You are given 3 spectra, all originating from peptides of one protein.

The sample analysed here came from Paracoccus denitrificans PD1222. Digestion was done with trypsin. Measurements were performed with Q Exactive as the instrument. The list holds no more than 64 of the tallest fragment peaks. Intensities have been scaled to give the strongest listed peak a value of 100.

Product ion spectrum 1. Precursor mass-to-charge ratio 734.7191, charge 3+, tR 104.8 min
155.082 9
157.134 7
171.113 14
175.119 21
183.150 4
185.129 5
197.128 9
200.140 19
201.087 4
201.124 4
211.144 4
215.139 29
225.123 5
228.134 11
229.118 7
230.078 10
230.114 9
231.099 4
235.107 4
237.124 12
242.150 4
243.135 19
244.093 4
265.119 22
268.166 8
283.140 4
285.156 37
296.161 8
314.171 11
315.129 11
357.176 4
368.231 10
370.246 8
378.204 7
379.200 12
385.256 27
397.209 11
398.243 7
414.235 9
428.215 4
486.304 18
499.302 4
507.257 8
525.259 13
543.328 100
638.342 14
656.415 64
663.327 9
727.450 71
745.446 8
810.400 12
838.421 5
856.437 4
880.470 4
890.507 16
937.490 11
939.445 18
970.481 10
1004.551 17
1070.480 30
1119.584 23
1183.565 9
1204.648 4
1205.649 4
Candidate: ELATQIAENIDNYAIGTPIR (confidence 99%)
Peak labels: 157.134 internal-LA-CO | 171.113 internal-IG | 175.119 y1 | 183.150 internal-PI-CO | 185.129 internal-LA | 200.140 internal-NI-CO | 201.087 internal-AE | 201.124 internal-ID-CO | 211.144 internal-PI | 215.139 a2 | 225.123 b2-H2O | 228.134 internal-NI | 229.118 internal-ID | 230.078 internal-DN | 230.114 internal-TQ | 235.107 internal-YA | 242.150 internal-QI | 243.135 b2 | 244.093 internal-EN | 296.161 b3-H2O | 314.171 b3 | 315.129 internal-AEN | 357.176 internal-ENI | 368.231 y3-NH3 | 385.256 y3 | 397.209 b4-H2O | 414.235 internal-LATQ | 428.215 internal-IAEN | 486.304 y4 | 525.259 b5-H2O | 543.328 y5 | 638.342 b6-H2O | 656.415 y6 | 727.450 y7 | 838.421 b8-H2O | 856.437 b8 | 890.507 y8 | 970.481 b9 | 1004.551 y9 | 1119.584 y10

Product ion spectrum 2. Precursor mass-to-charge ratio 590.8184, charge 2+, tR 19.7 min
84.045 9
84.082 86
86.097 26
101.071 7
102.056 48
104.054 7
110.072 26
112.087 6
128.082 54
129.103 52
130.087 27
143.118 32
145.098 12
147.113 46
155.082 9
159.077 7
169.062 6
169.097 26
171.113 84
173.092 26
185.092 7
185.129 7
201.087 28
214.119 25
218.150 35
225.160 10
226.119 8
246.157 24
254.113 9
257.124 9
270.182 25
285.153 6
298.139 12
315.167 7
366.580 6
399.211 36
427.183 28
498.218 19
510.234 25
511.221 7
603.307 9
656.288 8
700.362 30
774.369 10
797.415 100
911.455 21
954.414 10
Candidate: VAVNPPGQAAEK (confidence 98%)
Peak labels: 84.045 imm(E-H2O) | 84.082 imm(K-NH3) | 101.071 imm(Q) | 102.056 imm(E) | 129.103 y1-H2O | 130.087 y1-NH3 | 143.118 a2 | 147.113 y1 | 171.113 b2 | 257.124 internal-GQA | 270.182 b3 | 285.153 internal-AVN | 399.211 y8++ | 603.307 y6 | 700.362 y7 | 797.415 y8 | 911.455 y9

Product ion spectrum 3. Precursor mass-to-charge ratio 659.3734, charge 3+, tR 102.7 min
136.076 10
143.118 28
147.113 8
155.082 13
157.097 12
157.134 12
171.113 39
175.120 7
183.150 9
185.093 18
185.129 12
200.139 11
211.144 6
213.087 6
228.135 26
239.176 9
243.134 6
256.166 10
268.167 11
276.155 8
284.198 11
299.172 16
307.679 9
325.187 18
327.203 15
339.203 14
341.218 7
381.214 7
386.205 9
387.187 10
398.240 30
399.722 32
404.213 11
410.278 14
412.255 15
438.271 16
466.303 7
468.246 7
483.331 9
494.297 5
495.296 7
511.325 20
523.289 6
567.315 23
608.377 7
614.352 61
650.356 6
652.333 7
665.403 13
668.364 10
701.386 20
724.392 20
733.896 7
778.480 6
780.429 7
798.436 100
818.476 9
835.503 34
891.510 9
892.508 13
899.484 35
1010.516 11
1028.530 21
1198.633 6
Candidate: VAINLPGLGIETPSPIQEK (confidence 99%)
Peak labels: 143.118 a2 | 147.113 y1 | 155.082 internal-PG | 157.097 internal-PS-CO | 157.134 internal-AI-CO | 171.113 b2 | 183.150 internal-LP-CO | 185.093 internal-PS | 185.129 internal-AI | 200.139 internal-IN-CO | 211.144 internal-LP | 228.135 internal-IN | 243.134 internal-IE | 268.167 internal-LPG | 276.155 y2 | 284.198 b3 | 299.172 internal-AIN | 307.679 y5++ | 325.187 internal-NLP | 339.203 internal-PIQ | 341.218 internal-INL | 381.214 b4-NH3 | 386.205 y3-H2O | 387.187 y3-NH3 | 398.240 b4 | 399.722 y7++ | 404.213 y3 | 412.255 internal-AINL | 438.271 internal-INLP | 468.246 internal-PIQE | 483.331 a5 | 494.297 b5-NH3 | 511.325 b5 | 523.289 internal-PSPIQ | 567.315 internal-PGLGIE | 608.377 b6 | 614.352 y5 | 652.333 internal-PSPIQE | 665.403 b7 | 701.386 y6 | 724.392 y14-H2O++ | 778.480 b8 | 780.429 y7-H2O | 798.436 y7 | 818.476 b9-NH3 | 835.503 b9 | 899.484 y8 | 1010.516 y9-H2O | 1028.530 y9 | 1198.633 y11

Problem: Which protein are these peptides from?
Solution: DEAD/DEAH box helicase domain protein (Pden_1743, A1B2U6).

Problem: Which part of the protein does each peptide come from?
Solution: VAINLPGLGIETPSPIQEK (78-96), ELATQIAENIDNYAIGTPIR (151-170), VAVNPPGQAAEK (273-284).

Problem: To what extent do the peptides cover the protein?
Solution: Coverage 11% (51/479 residues).